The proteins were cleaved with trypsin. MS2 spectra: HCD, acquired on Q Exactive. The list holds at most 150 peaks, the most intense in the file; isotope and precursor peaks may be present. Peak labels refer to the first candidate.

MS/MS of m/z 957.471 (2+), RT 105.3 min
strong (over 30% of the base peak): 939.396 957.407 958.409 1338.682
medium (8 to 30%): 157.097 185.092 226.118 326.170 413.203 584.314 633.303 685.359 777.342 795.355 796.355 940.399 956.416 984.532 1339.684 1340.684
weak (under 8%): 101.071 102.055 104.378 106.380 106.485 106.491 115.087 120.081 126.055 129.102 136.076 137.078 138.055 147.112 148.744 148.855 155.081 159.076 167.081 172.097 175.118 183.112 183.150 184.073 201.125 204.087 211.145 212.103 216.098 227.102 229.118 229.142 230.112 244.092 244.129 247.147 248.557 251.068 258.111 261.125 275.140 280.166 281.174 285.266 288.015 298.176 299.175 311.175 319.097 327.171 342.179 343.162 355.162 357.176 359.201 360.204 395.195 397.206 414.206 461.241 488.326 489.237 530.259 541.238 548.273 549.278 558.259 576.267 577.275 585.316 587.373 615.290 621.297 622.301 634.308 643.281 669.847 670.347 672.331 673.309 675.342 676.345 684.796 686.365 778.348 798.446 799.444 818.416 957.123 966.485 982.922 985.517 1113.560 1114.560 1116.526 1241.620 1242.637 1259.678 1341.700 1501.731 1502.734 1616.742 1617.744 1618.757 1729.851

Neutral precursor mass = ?
1912.927 Da [(m/z − 1.00728) × 2].

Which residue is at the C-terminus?
Residue: arginine (R).

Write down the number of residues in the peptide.
Residues: 16.

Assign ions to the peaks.
175.12 y1 +R, 359.20 y3 +PS, 584.31 y5 +PQ, 685.36 y6 +T, 798.45 y7 +I, 984.53 y8 +W, 1113.56 y9 +E, 1241.62 y10 +Q, 1338.68 y11 +P, 669.85 y11 2+, 1501.73 y12 +Y, 1616.74 y13 +D, 1729.85 y14 +I, 185.09 b2 +SP, 298.18 b3 +I, 413.20 b4 +D, 576.27 b5 +Y, 673.31 b6 +P, 342.18 y3-NH3, 548.27 y9-H2O 2+, 167.08 b2-H2O, 280.17 b3-H2O, 395.20 b4-H2O, 558.26 b5-H2O, 157.10 a2, 183.15 internal PI-CO, 201.13 internal ID-CO, 211.15 internal PI, 226.12 internal PQ, 229.12 internal ID, 261.13 internal YP, 326.17 internal PID, 355.16 internal PQE, 489.24 internal PIDY, 530.26 internal EWIT, 541.24 internal PQEW, 101.07 immonium Q, 102.06 immonium E, 136.08 immonium Y, 137.08 immonium Y 13C, 327.17 internal PID 13C, 360.20 y3 13C, 414.21 b4 13C, 577.28 b5 13C, 585.32 y5 13C, 670.35 y11 2+ 13C, 686.37 y6 13C, 799.44 y7 13C, 1114.56 y9 13C, 1339.68 y11 13C, 1340.68 y11 13C2, 1502.73 y12 13C, 1617.74 y13 13C, 1618.76 y13 13C2

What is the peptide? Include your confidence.
- SPIDYPQEWITPQPSR (99%)

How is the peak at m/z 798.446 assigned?
m/z: 798.446 | Ion: y7 | Description: the last 7 residues (ITPQPSR), charge 1+

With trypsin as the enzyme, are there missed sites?
No.

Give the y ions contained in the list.
y1, y3, y5, y6, y7, y8, y9, y10, y11, y12, y13 and y14.